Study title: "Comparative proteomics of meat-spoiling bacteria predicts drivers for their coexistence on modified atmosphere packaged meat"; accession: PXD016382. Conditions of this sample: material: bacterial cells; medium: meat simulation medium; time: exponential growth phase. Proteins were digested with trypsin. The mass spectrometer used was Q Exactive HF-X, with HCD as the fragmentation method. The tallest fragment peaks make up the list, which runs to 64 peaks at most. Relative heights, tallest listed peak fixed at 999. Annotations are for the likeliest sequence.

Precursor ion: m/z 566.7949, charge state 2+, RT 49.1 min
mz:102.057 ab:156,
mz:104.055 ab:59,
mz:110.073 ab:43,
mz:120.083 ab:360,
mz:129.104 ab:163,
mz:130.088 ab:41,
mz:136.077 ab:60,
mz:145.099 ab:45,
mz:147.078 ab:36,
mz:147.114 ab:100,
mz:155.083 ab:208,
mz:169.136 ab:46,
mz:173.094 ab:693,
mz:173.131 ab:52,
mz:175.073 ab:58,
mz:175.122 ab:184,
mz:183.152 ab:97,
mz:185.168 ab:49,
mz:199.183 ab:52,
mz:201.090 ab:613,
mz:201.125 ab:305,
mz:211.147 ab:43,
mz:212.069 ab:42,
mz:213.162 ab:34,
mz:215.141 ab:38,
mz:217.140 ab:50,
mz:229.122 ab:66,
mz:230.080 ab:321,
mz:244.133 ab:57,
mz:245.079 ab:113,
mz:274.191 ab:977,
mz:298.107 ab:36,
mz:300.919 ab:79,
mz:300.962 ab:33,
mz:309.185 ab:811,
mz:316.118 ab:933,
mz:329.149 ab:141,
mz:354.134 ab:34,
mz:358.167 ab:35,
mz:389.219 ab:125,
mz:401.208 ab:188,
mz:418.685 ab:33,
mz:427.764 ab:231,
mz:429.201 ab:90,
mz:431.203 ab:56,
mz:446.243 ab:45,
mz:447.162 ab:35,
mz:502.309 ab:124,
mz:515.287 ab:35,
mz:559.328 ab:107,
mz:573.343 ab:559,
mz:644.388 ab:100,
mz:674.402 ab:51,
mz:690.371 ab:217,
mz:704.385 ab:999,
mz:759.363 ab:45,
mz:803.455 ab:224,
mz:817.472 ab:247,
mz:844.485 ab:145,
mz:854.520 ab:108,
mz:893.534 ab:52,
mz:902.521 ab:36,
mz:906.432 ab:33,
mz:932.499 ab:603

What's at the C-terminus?
Arginine, R.

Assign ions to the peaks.
m/z 175.122: y1 +R
m/z 274.191: y2 +V
m/z 389.219: y3 +D
m/z 502.309: y4 +L
m/z 573.343: y5 +A
m/z 704.385: y6 +M
m/z 817.472: y7 +I
m/z 932.499: y8 +D
m/z 201.090: b2 +AE
m/z 316.118: b3 +D
m/z 429.201: b4 +I
m/z 298.107: b3-H2O
m/z 173.094: a2
m/z 401.208: a4
m/z 201.125: int. DI-CO
m/z 229.122: int. DI
m/z 245.079: int. ED
m/z 358.167: int. EDI
m/z 431.203: int. DIMA
m/z 102.057: imm E
m/z 104.055: imm M

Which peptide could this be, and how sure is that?
AEDIMALDVR (99%)

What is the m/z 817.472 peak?
The signal at m/z 817.472 corresponds to y7, namely the last 7 residues (IMALDVR), charge 1+.

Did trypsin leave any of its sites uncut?
There are none.

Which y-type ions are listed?
y1, y2, y3, y4, y5, y6, y7 and y8.